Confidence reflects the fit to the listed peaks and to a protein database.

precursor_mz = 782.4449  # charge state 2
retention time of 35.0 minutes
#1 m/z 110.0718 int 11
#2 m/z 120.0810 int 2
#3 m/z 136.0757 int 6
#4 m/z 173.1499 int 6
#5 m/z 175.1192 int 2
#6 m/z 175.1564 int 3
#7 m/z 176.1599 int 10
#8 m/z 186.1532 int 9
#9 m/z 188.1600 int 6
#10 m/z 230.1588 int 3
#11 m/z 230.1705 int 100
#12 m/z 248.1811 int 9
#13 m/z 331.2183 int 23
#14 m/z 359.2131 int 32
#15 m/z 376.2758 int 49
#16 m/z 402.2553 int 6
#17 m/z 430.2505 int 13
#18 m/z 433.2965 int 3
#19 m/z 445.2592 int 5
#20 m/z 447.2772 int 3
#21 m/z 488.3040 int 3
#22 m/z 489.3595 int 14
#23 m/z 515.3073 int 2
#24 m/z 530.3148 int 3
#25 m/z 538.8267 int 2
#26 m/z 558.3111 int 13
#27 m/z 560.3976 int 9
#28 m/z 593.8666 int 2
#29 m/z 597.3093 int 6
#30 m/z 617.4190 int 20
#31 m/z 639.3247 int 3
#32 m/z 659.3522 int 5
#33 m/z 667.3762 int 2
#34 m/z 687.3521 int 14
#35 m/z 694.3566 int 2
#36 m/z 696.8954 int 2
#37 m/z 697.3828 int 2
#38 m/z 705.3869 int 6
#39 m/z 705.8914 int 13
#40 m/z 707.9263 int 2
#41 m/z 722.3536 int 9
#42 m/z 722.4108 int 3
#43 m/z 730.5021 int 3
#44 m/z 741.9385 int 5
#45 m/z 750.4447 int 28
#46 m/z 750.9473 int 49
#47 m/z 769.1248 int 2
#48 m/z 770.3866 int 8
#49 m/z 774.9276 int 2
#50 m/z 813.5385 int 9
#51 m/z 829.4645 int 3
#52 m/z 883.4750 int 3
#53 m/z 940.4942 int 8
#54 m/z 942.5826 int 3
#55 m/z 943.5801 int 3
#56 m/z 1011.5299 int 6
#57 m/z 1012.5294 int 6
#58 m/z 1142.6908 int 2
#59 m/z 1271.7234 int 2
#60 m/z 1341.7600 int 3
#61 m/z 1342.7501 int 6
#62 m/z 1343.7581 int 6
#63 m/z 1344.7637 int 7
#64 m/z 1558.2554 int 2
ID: [TMT6plex]-EAQEM[Oxidation]IGALK[TMT6plex] [99%]
Molecular formula: C62[13C]8H120N14[15N]2O21S | Matched intensity: 71% | Backbone bonds with an ion: 9 of 9 | Protein match: Cytospin-A (Specc1l, Q2KN98) | Organism: Mus musculus | Observed mass: 1562.875 Da
Fragment matches: intact tag 230.1705 | a1+ 331.2183 | b1+ 359.2131 | y1+ 376.2758 | a2+ 402.2553 | b2+ 430.2505 | y2+ 489.3595 | a3+ 530.3148 | b3+ 558.3111 | y3+ 560.3976 | y4+ 617.4190 | a4+ 659.3522 | b4+ 687.3521 | y5+ 730.5021 | parent-CH4SO++ 750.4447 | parent-CH4SO++ isotope 750.9473 | b5-CH4SO+ 770.3866 | y6-CH4SO+ 813.5385 | b6-CH4SO+ 883.4750 | b7-CH4SO+ 940.4942 | y7-CH4SO+ 942.5826 | y7-CH4SO+ isotope 943.5801 | b8-CH4SO+ 1011.5299 | b8-CH4SO+ isotope 1012.5294

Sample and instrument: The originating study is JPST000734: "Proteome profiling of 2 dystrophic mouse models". Taxon: Mus musculus. Sample conditions: strain: C57BL/6 background; material: tibialis anterior muscle; health: mixed: healthy and Duchenne muscular dystrophy models; time: 80 weeks of age; multiplexed genotypes: wild type, mdx, mdx52 (3 mice each); fraction: IEF fraction 47. Cleavage enzyme: trypsin. Note that the data were acquired on Q Exactive with HCD fragmentation.